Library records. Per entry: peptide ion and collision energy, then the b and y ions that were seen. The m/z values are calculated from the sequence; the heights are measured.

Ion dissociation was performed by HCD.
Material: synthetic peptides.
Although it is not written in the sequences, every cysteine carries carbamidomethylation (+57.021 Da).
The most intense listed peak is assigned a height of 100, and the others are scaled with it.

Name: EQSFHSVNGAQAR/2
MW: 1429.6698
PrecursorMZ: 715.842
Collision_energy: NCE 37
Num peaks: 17
175.1190 13 y1
246.1561 3 y2
258.1085 12 b2
345.1405 3 b3
374.2146 2 y3
445.2518 2 y4
470.2414 25 y9++
502.2732 15 y5
543.7756 2 y10++
587.2916 2 y11++
616.3162 32 y6
629.2678 4 b5
715.3846 51 y7
802.4166 100 y8
939.4755 47 y9
1086.5439 10 y10
1173.5759 15 y11

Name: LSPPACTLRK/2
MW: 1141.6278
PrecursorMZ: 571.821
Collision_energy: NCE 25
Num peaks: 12
147.1128 1 y1
201.1234 3 b2
303.2139 1 y2
423.2367 1 y7++
471.7631 100 y8++
498.7684 1 b9++
515.2791 6 y9++
677.3763 1 y5
748.4134 1 y6
845.4662 4 y7
942.5189 5 y8
1029.5510 1 y9

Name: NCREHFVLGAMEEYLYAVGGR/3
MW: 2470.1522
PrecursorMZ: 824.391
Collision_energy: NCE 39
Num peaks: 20
175.1190 80 y1
289.1619 24 y3
349.1454 64 b5++
422.6796 100 b6++
459.2674 20 y5
472.2138 31 b7++
528.7558 19 b8++
557.2665 38 b9++
592.7851 30 b10++
622.3307 41 y6
697.2834 66 b5
735.4148 27 y7
844.3519 20 b6
898.4781 37 y8
1027.5208 26 y9
1056.5044 15 b8
1113.5259 15 b9
1156.5634 26 y10
1415.6624 23 y13
1528.7465 19 y14

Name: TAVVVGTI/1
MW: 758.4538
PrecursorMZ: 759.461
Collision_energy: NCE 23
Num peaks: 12
132.1019 1 y1
173.0921 2 b2
233.1496 2 y2
272.1605 29 b3
290.1711 3 y3
371.2289 100 b4
389.2395 20 y4
470.2973 76 b5
488.3079 19 y5
527.3188 22 b6
587.3763 5 y6
628.3665 34 b7